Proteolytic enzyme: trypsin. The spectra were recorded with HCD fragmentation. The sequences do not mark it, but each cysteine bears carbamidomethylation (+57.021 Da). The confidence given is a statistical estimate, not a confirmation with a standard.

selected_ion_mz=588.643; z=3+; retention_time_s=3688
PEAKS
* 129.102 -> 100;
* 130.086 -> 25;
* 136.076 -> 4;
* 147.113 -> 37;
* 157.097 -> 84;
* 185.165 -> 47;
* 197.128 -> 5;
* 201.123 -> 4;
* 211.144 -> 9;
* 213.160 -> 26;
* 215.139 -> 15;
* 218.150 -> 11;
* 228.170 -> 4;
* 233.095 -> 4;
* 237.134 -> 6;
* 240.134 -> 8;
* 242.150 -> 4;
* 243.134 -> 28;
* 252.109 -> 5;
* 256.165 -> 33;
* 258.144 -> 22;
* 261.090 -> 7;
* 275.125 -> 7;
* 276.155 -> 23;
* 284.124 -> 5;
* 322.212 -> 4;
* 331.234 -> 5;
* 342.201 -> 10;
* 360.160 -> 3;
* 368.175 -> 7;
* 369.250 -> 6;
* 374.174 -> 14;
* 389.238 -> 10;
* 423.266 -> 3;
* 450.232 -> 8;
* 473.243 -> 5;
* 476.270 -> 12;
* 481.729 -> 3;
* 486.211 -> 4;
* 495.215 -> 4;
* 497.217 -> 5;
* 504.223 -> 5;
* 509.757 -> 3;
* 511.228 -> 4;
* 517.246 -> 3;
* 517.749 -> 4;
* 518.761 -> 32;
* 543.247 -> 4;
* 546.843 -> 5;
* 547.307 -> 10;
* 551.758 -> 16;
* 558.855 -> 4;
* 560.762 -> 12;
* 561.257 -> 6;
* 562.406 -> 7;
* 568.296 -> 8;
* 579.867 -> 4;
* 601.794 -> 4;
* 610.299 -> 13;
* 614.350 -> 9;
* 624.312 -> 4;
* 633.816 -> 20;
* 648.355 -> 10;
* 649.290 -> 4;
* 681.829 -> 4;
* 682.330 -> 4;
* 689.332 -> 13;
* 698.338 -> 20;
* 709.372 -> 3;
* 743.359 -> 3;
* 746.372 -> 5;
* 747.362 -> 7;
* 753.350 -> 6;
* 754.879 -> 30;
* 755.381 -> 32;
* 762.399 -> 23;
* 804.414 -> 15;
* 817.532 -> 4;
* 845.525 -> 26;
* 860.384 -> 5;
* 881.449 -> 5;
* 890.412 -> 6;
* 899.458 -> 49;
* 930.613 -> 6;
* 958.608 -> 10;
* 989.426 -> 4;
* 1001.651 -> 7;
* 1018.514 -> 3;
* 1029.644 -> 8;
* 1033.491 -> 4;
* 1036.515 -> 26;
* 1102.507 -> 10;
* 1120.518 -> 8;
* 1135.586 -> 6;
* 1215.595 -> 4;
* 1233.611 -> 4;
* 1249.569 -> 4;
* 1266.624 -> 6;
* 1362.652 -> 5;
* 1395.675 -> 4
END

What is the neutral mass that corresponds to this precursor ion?
Computed: 1762.907 Da. Method: (m/z − 1.00728) × 3.

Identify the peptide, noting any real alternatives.
(carb)-LVLEMVHHNTASLEK
Probability: 99%

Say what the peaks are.
129.102 [a1] | 130.086 [y1-NH3] | 147.113 [y1] | 157.097 [b1] | 185.165 [int(VL-CO)] | 201.123 [int(SL)] | 213.160 [int(VL)] | 215.139 [int(LE-CO)] | 228.170 [a2] | 233.095 [int(EM-CO)] | 237.134 [int(VH)] | 243.134 [int(LE)] | 252.109 [int(HN)] | 256.165 [b2] | 258.144 [y2-H2O] | 261.090 [int(EM)] | 275.125 [int(HH)] | 276.155 [y2] | 342.201 [int(VLE)] | 360.160 [int(EMV)] | 368.175 [int(MVH)] | 369.250 [b3] | 374.174 [int(LEM)] | 389.238 [y3] | 450.232 [y8^2] | 473.243 [int(VLEM)] | 476.270 [y4] | 497.217 [int(EMVH)] | 509.757 [y9-H2O^2] | 518.761 [y9^2] | 547.307 [y5] | 568.296 [y10^2] | 633.816 [y11^2] | 648.355 [y6] | 689.332 [y12-H2O^2] | 698.338 [y12^2] | 746.372 [y13-NH3^2] | 754.879 [y13^2] | 755.381 [y13^2 M+1] | 762.399 [y7] | 804.414 [y14^2] | 881.449 [y8-H2O] | 899.458 [y8] | 1018.514 [y9-H2O] | 1036.515 [y9] | 1135.586 [y10] | 1266.624 [y11] | 1395.675 [y12]

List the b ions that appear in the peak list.
b1, b2 and b3.

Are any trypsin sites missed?
Zero.

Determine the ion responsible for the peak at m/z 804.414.
m/z 804.414 is assigned as y14^2, that is, the last 14 residues (VLEMVHHNTASLEK), charge 2+.